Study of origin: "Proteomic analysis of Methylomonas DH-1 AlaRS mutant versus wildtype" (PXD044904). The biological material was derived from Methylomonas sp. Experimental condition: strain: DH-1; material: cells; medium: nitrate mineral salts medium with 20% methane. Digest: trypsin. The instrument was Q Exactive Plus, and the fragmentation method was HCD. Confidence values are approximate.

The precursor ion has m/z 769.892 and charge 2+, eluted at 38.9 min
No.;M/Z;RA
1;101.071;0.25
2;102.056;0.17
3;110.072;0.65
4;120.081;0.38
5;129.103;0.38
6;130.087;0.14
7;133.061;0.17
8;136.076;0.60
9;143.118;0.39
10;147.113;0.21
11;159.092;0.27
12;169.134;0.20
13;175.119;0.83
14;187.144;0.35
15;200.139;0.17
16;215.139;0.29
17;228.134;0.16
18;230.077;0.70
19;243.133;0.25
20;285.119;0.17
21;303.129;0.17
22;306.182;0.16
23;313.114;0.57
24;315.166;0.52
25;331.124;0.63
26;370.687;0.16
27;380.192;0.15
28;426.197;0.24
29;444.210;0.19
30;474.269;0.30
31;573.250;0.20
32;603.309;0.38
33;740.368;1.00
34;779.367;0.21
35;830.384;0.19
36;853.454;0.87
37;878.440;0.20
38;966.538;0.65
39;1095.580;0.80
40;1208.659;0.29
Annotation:
  175.119 y1
  474.269 y4
  603.309 y5
  740.368 y6
  370.687 y6++
  853.454 y7
  966.538 y8
  1095.580 y9
  1208.659 y10
  230.077 b2
  331.124 b3
  444.210 b4
  573.250 b5
  313.114 b3-H2O
  426.197 b4-H2O
  303.129 a3
  187.144 int(TL-CO)
  215.139 int(TL)
  243.133 int(LE)
  380.192 int(LHE)
  102.056 immonium E
  110.072 immonium H
Best match: DNTLEILHELADR - secure
Modified residues: none; Bonds covered: 9 of 12; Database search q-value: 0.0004; Measured neutral mass: 1537.769 Da